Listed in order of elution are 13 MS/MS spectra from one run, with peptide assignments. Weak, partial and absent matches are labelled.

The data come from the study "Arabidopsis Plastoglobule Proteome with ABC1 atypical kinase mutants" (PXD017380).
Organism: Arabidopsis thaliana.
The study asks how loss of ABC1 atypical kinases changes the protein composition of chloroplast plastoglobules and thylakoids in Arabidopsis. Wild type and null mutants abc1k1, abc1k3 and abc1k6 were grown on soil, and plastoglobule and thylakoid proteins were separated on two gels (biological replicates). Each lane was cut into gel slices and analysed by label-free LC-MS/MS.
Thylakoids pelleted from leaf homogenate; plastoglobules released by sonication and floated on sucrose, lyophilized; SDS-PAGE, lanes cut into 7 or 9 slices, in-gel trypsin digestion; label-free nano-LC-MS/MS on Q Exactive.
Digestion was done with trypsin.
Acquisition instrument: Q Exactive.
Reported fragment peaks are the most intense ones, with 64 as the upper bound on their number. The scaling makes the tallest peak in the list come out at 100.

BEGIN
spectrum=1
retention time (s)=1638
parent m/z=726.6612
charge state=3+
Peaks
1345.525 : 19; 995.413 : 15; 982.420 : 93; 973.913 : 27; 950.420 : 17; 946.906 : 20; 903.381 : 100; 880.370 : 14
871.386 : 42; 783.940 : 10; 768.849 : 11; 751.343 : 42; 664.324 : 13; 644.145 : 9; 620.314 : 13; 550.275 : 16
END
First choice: TIASPGHGIM[Oxidation]AMDESNATC[Propionamide]GK
How sure: unlikely
Close rivals: TIASPGHGIMAM[Oxidation]DESNATC[Propionamide]GK (unlikely); TIASP[Oxidation]GHGIMAMDESNATC[Propionamide]GK (unlikely)
Annotated peaks for the leading candidate: {"y5": 550.275, "y7": 751.343, "y8": 880.370, "y9": 995.413, "y17^2+": 903.381, "y18^2+": 946.906, "y19^2+": 982.420, "y17-CH4SO^2+": 871.386, "y19-CH4SO^2+": 950.420, "y19-NH3^2+": 973.913}

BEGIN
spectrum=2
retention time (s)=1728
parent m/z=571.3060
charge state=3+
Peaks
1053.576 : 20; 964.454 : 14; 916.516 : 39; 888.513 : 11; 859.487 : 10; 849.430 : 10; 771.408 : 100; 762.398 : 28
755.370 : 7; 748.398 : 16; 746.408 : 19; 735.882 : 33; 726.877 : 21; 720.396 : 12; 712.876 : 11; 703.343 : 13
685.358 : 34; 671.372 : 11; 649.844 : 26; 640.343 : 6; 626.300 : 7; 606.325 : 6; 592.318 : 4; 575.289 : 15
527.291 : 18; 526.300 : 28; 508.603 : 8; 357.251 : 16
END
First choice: GIATASSAHGLGTAALS[Formyl]AK
How sure: possible
Close rivals: GIATASSAHGLGT[Formyl]AALSAK (unlikely)
Annotated peaks for the leading candidate: {"y8": 746.408, "y9": 859.487, "y10": 916.516, "y11": 1053.576, "y11^2+": 527.291, "y13^2+": 606.325, "y14^2+": 649.844, "y15^2+": 685.358, "y16^2+": 735.882, "y17^2+": 771.408, "y7-H2O": 671.372, "y16-H2O^2+": 726.877, "y17-H2O^2+": 762.398}

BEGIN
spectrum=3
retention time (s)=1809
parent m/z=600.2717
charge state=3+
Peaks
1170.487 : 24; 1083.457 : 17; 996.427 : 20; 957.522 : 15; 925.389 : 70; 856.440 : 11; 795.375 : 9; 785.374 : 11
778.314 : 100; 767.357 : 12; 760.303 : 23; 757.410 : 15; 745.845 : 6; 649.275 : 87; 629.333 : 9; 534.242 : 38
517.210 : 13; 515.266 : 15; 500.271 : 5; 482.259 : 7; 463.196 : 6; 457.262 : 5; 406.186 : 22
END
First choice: VLAESESSAFEDQC[Carbamidomethyl]GR[Methyl]
How sure: probable
Formula: C73H115N21O30S
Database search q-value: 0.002
Annotated peaks: {"y3": 406.186, "y4": 534.242, "y5": 649.275, "y6": 778.314, "y7": 925.389, "y7^2+": 463.196, "y8": 996.427, "y9": 1083.457, "y10": 1170.487, "b5": 500.271, "y4-NH3": 517.210, "y6-H2O": 760.303, "b5-H2O": 482.259, "b8-H2O": 785.374}

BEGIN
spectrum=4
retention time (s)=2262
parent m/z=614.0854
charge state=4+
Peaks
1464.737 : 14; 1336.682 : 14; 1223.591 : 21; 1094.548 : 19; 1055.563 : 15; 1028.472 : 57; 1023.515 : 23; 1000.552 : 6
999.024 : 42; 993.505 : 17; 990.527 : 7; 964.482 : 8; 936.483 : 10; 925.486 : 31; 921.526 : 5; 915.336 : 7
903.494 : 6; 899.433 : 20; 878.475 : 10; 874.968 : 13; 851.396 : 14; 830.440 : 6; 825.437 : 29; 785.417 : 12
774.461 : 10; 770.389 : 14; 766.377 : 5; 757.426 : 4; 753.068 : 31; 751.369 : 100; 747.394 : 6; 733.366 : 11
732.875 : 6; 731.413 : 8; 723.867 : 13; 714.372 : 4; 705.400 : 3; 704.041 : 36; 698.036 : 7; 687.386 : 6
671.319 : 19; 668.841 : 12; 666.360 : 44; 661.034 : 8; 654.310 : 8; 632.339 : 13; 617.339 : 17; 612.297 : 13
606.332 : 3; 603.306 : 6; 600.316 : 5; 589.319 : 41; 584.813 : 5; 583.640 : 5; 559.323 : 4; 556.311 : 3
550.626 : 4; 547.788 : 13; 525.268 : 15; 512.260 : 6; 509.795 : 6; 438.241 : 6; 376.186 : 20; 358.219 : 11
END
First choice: VPFLFTVK[Carbamidomethyl]QLEASGKPESFSGK
How sure: probable
Formula: C114H177N27O33
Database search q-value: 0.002
Annotated peaks: {"y4": 438.241, "y5": 525.268, "y6": 654.310, "y7": 751.369, "y7^2+": 376.186, "y9": 936.483, "y10": 1023.515, "y10^2+": 512.260, "y11": 1094.548, "y11^2+": 547.788, "y12": 1223.591, "y12^2+": 612.297, "y13": 1336.682, "y13^2+": 668.841, "y14": 1464.737, "y14^2+": 732.875, "y15^2+": 825.437, "y15^3+": 550.626, "y16^2+": 874.968, "y16^3+": 583.640, "y17^2+": 925.486, "y17^3+": 617.339, "y18^2+": 999.024, "y18^3+": 666.360, "y19^2+": 1055.563, "y19^3+": 704.041, "y20^3+": 753.068, "y21^3+": 785.417, "y21^4+": 589.319, "b6": 705.400, "b9^2+": 559.323, "y7-H2O": 733.366, "y14-H2O^2+": 723.867, "b6-H2O": 687.386, "int. K[Carbamidomethyl]QLE": 556.311, "int. PFLFT": 606.332}

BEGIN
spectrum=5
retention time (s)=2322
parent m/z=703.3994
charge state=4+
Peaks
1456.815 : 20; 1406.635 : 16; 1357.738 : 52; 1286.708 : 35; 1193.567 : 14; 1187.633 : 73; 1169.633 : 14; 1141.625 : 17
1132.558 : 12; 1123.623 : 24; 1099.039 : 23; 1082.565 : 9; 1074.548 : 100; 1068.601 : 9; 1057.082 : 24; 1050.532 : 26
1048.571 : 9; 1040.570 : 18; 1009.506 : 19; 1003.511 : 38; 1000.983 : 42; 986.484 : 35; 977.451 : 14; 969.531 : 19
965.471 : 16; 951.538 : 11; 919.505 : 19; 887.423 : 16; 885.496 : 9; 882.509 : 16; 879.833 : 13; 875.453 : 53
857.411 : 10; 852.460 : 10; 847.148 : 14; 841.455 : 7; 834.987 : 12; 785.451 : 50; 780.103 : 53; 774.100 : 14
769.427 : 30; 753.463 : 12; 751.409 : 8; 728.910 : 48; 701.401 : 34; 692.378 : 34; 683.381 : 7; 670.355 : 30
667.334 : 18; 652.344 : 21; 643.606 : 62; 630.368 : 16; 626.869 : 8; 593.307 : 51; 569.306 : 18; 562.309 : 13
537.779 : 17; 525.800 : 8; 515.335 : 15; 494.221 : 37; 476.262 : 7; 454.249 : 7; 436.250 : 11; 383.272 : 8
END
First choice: ATVSLPKGTGQTVIVAVLAQGEKVDEAK via the M+1 peak
How sure: probable
Formula: C123H213N33O41
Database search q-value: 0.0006
Annotated peaks: {"y8": 875.453, "y9": 1003.511, "y10": 1074.548, "y10^2+": 537.779, "y11": 1187.633, "y12": 1286.708, "y13": 1357.738, "y14": 1456.815, "y14^2+": 728.910, "y15^2+": 785.451, "y16^2+": 834.987, "y17^2+": 885.496, "y21^2+": 1057.082, "y23^3+": 780.103, "y26^3+": 879.833, "b11": 1040.570, "b12": 1141.625, "y9-NH3": 986.484, "y11-H2O": 1169.633, "y13-H2O^2+": 670.355, "y19-NH3^2+": 969.531, "y21-NH3^2+": 1048.571, "b12-H2O": 1123.623, "b12-H2O^2+": 562.309, "int. PKGTGQ": 569.306}

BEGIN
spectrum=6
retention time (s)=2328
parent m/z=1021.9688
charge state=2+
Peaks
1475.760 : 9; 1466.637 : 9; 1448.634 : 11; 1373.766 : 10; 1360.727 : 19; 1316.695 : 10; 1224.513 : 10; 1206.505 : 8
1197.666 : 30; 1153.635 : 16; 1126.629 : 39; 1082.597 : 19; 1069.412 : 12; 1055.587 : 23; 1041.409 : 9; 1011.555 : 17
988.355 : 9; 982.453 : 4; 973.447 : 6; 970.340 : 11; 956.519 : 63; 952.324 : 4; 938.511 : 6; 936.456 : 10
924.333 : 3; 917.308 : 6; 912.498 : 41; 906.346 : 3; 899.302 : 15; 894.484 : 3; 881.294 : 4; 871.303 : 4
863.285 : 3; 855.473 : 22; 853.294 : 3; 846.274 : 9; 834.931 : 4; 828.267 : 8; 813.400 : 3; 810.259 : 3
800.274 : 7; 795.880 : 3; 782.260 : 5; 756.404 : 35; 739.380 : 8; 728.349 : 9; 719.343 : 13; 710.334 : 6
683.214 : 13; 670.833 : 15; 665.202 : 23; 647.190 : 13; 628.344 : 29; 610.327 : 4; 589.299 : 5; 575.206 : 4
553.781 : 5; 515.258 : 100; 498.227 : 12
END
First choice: EEDGIDYAAVTVQLPGGER plus an aluminium ion in place of three protons (+23.958 Da), site not determined
How sure: probable
Annotated peaks: {"y5": 515.258, "y6": 628.344, "y7": 756.404, "y8": 855.473, "y9": 956.519, "y10": 1055.587, "y11": 1126.629, "y12": 1197.666, "y13": 1360.727, "y14": 1475.760, "b6": 683.214, "b7": 846.274, "b8": 917.308, "b9": 988.355, "y5-NH3": 498.227, "y6-H2O": 610.327, "y7-NH3": 739.380, "y9-H2O": 938.511, "y18-H2O^2+": 936.456, "b6-H2O": 665.202, "b7-H2O": 828.267, "b8-H2O": 899.302, "b9-H2O": 970.340, "b10-H2O": 1069.412}

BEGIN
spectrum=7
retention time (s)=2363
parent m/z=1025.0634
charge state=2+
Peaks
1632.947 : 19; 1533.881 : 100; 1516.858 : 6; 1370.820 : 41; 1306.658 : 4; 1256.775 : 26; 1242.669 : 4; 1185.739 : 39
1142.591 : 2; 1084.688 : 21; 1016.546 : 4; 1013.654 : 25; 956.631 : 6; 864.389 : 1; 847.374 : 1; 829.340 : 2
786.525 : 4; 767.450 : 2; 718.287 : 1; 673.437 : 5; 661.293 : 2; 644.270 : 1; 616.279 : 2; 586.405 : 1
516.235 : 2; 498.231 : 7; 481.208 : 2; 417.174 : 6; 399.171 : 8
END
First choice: SNNTVYNATAGGIISK[Carbamidomethyl]ILR
How sure: likely
Annotated peaks: {"y4": 586.405, "y5": 673.437, "y6": 786.525, "y8": 956.631, "y9": 1013.654, "y10": 1084.688, "y11": 1185.739, "y12": 1256.775, "y13": 1370.820, "y14": 1533.881, "y14^2+": 767.450, "y15": 1632.947, "b4": 417.174, "b8": 864.389, "y14-NH3": 1516.858, "b5-H2O": 498.231, "b6-H2O": 661.293, "b8-NH3": 847.374, "precursor-NH3^2+": 1016.546}

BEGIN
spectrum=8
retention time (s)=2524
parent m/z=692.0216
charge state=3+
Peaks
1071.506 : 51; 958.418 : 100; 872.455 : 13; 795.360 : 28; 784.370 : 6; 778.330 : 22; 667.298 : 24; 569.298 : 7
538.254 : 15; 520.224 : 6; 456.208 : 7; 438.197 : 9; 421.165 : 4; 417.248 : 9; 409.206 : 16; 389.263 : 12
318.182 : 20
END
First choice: FLGVPTTSSLLYQEEFDK
How sure: probable
Formula: C96H144N20O31
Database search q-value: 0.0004
Annotated peaks: {"y3": 409.206, "y4": 538.254, "y5": 667.298, "y6": 795.360, "y7": 958.418, "y8": 1071.506, "b3": 318.182, "b4": 417.248, "y6-NH3": 778.330, "b9-H2O": 872.455}

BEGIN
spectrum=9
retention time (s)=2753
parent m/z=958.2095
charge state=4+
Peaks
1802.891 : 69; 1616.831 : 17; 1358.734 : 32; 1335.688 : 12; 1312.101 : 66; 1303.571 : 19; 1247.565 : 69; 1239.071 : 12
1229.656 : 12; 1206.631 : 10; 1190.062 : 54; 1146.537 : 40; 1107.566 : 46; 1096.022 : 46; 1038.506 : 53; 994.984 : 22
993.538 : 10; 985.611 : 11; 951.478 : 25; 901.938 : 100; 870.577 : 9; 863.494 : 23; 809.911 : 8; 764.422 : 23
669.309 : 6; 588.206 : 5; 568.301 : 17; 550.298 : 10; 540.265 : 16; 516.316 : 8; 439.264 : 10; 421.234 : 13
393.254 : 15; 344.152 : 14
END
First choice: EPVIEPVVEDVEDSTDSSVGEEEEEDDLIKEIVR via the M+1 peak
How sure: probable
Close rivals: PEVIEPVVEDVEDSTDSSVGEEEEEDDLIKEIVR via the M+1 peak (unlikely)
Formula: C161H258N38O69
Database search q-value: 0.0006
Annotated peaks for the leading candidate: {"y4": 516.316, "y7": 870.577, "y8": 985.611, "y11": 1358.734, "y13": 1616.831, "y15": 1802.891, "y15^2+": 901.938, "y16^2+": 951.478, "y17^2+": 994.984, "y18^2+": 1038.506, "y19^2+": 1096.022, "y20^2+": 1146.537, "y21^2+": 1190.062, "y22^2+": 1247.565, "y23^2+": 1312.101, "b4": 439.264, "b5": 568.301, "b7": 764.422, "b8": 863.494, "b10": 1107.566, "b11": 1206.631, "b12": 1335.688, "y22-NH3^2+": 1239.071, "y23-NH3^2+": 1303.571, "b5-H2O": 550.298}

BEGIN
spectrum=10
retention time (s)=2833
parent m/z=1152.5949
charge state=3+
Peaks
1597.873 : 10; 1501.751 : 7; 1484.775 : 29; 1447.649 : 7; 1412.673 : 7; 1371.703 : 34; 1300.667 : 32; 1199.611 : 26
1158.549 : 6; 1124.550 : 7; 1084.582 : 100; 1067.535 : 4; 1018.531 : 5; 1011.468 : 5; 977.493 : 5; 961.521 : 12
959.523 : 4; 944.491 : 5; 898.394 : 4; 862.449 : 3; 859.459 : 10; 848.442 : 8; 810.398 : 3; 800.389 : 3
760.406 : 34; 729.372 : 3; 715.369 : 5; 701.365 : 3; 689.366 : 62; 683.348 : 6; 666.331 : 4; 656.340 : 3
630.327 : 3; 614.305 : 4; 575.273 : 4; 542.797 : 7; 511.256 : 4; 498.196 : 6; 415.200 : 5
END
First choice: QLAVMSAFLGPDQAATEQLLATDPQVAPW[Dioxidation]VQK
How sure: unlikely
Annotated peaks: {"y5": 689.366, "y6": 760.406, "y7": 859.459, "y9": 1084.582, "y9^2+": 542.797, "y10": 1199.611, "y11": 1300.667, "y12": 1371.703, "y13": 1484.775, "y14": 1597.873, "b6": 630.327, "b7": 701.365, "b8": 848.442, "b9": 961.521, "b10": 1018.531, "y4-NH3": 575.273, "y9-NH3": 1067.535, "b7-H2O": 683.348, "b9-NH3": 944.491, "b14-NH3": 1412.673, "int. PW[Dioxidation]V": 415.200}

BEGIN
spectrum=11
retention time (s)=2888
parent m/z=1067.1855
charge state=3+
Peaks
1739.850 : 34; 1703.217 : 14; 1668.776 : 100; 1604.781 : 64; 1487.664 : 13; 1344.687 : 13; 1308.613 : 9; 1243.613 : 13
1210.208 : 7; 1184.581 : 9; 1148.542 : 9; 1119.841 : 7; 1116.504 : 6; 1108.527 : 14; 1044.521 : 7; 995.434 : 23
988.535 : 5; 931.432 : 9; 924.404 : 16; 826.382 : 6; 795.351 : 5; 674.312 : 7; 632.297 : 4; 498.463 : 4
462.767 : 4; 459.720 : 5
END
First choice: VAETADSPATLQYLAPYTGAALAEYFM[Oxidation]YR
How sure: probable
Formula: C146H215N33O46S
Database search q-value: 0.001
Annotated peaks: {"y4": 632.297, "y5": 795.351, "y6": 924.404, "y7": 995.434, "y8": 1108.527, "y14": 1668.776, "y15": 1739.850, "b7": 674.312, "b12": 1184.581, "y7-CH4SO": 931.432, "y8-CH4SO": 1044.521, "y14-CH4SO": 1604.781, "y14-NH3^2+": 826.382}

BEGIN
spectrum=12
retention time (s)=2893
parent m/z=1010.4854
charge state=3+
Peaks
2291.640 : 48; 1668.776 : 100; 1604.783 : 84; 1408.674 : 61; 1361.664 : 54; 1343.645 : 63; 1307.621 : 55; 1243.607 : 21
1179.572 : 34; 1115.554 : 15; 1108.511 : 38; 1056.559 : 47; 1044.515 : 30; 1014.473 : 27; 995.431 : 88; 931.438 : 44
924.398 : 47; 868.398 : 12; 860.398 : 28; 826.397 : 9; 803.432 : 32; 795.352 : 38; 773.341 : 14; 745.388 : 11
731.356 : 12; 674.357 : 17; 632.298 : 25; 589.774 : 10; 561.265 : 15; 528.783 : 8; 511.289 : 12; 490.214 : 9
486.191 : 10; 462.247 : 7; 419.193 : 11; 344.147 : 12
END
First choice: ETADSPATLQYLAPYTGAALAEYFM[Oxidation]YR
How sure: probable
Formula: C138H201N31O44S
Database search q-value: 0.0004
Annotated peaks: {"y4": 632.298, "y5": 795.352, "y6": 924.398, "y7": 995.431, "y8": 1108.511, "y9": 1179.572, "y11": 1307.621, "y12": 1408.674, "y14": 1668.776, "b8": 773.341, "b10": 1014.473, "b13": 1361.664, "y5-CH4SO": 731.356, "y6-CH4SO": 860.398, "y7-CH4SO": 931.438, "y8-CH4SO": 1044.515, "y9-CH4SO": 1115.554, "y14-NH3^2+": 826.397, "b5-H2O": 486.191, "b9-H2O": 868.398, "b13-H2O": 1343.645, "b15-NH3": 1604.783, "int. PYTG": 419.193, "int. PATLQ": 511.289, "int. PATLQY": 674.357}

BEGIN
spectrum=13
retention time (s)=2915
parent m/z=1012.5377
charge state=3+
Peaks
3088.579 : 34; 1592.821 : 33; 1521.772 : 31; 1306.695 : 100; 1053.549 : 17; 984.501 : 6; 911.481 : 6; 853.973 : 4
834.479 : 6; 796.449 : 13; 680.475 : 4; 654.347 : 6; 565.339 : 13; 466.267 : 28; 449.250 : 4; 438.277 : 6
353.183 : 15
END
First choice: [Formyl]-LNPLVSSLSLYDIANTPGVAADVGHINTR
How sure: possible
Annotated peaks: {"y7": 796.449, "y8": 911.481, "y10": 1053.549, "y13": 1306.695, "y15": 1521.772, "y16": 1592.821, "b3": 353.183, "b4": 466.267, "b5": 565.339, "b4-NH3": 449.250, "b8-H2O": 834.479, "a4": 438.277}